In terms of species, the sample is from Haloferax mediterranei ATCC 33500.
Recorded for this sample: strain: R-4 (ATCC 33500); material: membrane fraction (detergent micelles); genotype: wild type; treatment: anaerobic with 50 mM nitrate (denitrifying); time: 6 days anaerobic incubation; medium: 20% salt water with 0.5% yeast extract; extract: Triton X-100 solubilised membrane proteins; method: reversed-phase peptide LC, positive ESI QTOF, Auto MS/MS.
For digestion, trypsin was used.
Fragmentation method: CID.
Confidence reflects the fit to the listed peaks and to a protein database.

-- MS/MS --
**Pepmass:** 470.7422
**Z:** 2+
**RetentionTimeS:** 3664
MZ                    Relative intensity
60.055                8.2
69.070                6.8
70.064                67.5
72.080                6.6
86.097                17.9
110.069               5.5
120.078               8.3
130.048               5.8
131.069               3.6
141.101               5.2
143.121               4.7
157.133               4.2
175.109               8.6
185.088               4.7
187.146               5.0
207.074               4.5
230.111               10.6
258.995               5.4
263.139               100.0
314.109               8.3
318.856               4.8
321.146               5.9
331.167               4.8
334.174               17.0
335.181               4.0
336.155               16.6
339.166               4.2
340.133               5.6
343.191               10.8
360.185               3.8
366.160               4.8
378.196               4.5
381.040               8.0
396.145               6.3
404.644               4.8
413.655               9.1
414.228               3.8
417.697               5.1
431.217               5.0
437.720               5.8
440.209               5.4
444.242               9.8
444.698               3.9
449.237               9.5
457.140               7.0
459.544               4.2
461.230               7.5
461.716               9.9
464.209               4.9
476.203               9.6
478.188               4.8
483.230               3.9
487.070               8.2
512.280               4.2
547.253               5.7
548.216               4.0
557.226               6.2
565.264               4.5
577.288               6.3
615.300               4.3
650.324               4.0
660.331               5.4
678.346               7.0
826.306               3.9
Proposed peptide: LTQTYAPF
Estimated probability: 90%
Modified residues: none | Chemical formula: C45H65N9O13 | Precursor mass error: -0.4 ppm | Bonds covered: 4 of 7 | Source protein: ABC transporter substrate-binding protein (oppA, I3R270) | Position in protein: 190-197 | Organism: Haloferax mediterranei | Peptide ends: one end was not made by the enzyme | Order taken from the database: L1-Q3, P7-F8
Fragment matches: immonium P (70.064), immonium L/I (86.097), immonium F (120.078), a2 (187.146), int TQ (230.111), y2 (263.139), y3 (334.174), int TYA (336.155), b3 (343.191), b4 (444.242), int QTYA (464.209), b6-H2O (660.331), b6 (678.346)